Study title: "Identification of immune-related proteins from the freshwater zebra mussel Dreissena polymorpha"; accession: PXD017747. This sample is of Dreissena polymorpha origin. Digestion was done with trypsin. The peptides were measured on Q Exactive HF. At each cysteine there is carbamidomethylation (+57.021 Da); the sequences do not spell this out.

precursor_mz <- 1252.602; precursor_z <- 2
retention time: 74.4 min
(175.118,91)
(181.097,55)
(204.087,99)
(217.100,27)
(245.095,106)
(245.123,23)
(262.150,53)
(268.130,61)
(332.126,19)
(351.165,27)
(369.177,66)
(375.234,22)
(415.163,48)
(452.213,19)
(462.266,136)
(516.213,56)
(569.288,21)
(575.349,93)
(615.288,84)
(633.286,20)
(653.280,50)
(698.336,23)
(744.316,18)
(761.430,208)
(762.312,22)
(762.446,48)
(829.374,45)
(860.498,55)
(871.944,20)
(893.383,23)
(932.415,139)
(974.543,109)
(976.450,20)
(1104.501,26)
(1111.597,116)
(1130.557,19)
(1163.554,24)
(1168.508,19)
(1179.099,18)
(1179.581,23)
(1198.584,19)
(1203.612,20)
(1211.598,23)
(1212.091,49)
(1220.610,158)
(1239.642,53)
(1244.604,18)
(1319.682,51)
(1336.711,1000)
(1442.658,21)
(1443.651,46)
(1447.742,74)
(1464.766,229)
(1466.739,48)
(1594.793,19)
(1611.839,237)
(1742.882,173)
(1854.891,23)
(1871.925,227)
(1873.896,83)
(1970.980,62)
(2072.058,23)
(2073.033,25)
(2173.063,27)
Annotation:
y1 +R	175.118
y2 +S	262.150
y3 +L	375.234
y4 +S	462.266
y5 +L	575.349
y6 +W	761.430
y7 +V	860.498
y8 +N	974.543
y9 +H	1111.597
y10 +Q	1239.642
y11 +P	1336.711
y12 +Q	1464.766
y13 +F	1611.839
y14 +M	1742.882
y14^2	871.944
y15 +E	1871.925
y16 +V	1970.980
y17 +T	2072.058
y18 +T	2173.063
y19^2 +S	1130.557
y20^2 +P	1179.099
b2 +M[Oxidation]P	245.095
b3 +S	332.126
b6 +TTV	633.286
b8 +EM	893.383
b10 +FQ	1168.508
y2-NH3	245.123
y11-NH3	1319.682
y12-NH3	1447.742
y13-NH3	1594.793
y15-NH3	1854.891
b2-CH4SO	181.097
b3-CH4SO	268.130
b4-CH4SO	369.177
b4-H2O	415.163
b5-H2O	516.213
b6-CH4SO	569.288
b6-H2O	615.288
b7-CH4SO	698.336
b7-H2O	744.316
b8-CH4SO	829.374
b10-CH4SO	1104.501
a2	217.100
parent-CH4SO^2	1220.610
Proposed sequence: M[Oxidation]PSTTVEMFQPQHNVWLSLSR, 0.99
Modified residues: oxidation on M1 | Formula: C110H170N30O33S2 | Theoretical neutral mass: 2503.1988 Da | Share of listed intensity explained: 83% | Precursor neutral mass: 2503.189 Da